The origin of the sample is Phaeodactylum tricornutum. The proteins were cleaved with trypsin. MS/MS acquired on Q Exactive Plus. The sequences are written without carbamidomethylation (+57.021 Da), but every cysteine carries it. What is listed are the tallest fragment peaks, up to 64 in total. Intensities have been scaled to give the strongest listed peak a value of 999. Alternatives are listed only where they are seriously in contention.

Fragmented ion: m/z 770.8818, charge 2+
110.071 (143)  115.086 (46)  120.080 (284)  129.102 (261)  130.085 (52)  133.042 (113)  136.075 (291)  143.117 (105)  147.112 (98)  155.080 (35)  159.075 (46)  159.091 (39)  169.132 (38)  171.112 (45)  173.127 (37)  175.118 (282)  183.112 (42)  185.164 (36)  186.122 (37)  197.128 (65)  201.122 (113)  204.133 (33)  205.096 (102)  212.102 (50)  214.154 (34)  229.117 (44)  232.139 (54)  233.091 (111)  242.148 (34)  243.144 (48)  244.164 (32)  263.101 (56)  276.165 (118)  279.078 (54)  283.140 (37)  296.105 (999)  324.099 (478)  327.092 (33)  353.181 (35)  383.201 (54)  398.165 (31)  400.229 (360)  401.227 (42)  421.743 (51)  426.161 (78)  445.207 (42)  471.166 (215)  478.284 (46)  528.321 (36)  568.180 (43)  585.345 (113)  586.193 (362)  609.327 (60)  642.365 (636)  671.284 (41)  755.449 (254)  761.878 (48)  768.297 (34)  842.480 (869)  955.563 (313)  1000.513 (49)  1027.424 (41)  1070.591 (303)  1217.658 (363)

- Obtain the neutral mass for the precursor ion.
  It comes to 1539.749 Da, via (m/z − 1.00728) × 2.

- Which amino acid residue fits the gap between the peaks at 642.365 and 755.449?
  Subtraction gives 113.084, which matches the residue mass of leucine or isoleucine (L/I) (113.084).

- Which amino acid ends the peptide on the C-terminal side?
  It is arginine (R).

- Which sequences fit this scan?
  CYFDISIGGKPAGR
Posterior probability: 99%

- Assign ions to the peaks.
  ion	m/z
y1	175.118
y2	232.139
y4	400.229
y5	528.321
y6	585.345
y7	642.365
y8	755.449
y9	842.480
y9 2+	421.743
y10	955.563
y10 2+	478.284
y11	1070.591
y12	1217.658
y12 2+	609.327
b2	324.099
b3	471.166
b4	586.193
y4-NH3	383.201
b4-H2O	568.180
b6-H2O	768.297
a1	133.042
a2	296.105
precursor-H2O 2+	761.878
int. IG-CO	143.117
int. IG	171.112
int. IS-CO	173.127
int. IS-H2O	183.112
int. GK	186.122
int. IS	201.122
int. DI	229.117
int. GGK	243.144
int. FD	263.101
int. YFD	426.161
imm F	120.080
imm Y	136.075

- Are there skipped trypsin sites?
  No, none.